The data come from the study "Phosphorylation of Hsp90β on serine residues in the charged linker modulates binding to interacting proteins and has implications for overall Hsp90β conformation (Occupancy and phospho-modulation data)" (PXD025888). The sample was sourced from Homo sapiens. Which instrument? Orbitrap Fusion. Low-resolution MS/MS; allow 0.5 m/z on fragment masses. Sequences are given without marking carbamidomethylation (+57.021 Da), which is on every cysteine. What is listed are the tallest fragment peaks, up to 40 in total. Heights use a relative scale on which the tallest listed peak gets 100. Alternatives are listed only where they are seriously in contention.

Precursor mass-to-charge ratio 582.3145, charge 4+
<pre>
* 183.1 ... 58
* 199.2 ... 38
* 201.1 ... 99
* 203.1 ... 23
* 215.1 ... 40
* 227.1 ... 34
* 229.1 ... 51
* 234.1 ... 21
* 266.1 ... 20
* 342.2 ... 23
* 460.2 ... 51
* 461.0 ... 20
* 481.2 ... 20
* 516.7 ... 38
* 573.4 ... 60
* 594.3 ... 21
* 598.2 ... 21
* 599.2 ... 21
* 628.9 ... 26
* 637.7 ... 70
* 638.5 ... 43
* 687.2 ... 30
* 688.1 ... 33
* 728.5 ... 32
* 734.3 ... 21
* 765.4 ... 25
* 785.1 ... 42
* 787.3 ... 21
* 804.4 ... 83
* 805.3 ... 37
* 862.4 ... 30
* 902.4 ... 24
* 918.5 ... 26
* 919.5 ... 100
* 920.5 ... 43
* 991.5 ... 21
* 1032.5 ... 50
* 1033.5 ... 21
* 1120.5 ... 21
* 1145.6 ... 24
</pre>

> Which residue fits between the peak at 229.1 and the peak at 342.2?
The spacing comes out at 113.1. That corresponds to leucine or isoleucine (L/I), residue mass 113.1.

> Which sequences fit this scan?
{"EVLDK[Label:13C(6)15N(2)]NDMVELLGPR[Label:13C(6)15N(4)]PFAEK[Label:13C(6)15N(2)]": "near certain"}

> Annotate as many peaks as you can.
y5 at 599.2, y6 at 765.4, y7 at 862.4, y8 at 919.5, y8²⁺ at 460.2, y9 at 1032.5, y10 at 1145.6, y10²⁺ at 573.4, y11²⁺ at 637.7, y12²⁺ at 687.2, b2 at 229.1, b3 at 342.2, y2-H2O at 266.1, y8-NH3 at 902.4, y11-H2O²⁺ at 628.9, b7-H2O at 804.4, a2 at 201.1, b7-H2O M+1 at 805.3, y8 M+1 at 920.5, y9 M+1 at 1033.5

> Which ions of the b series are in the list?
b2 and b3.

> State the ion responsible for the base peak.
Identity of m/z 919.5: y8 - the last 8 residues (GPRPFAEK), charge 1+.

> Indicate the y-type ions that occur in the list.
y5, y6, y7, y8, y9, y10, y11 and y12.

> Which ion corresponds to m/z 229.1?
m/z 229.1 is b2: the first 2 residues (EV), charge 1+.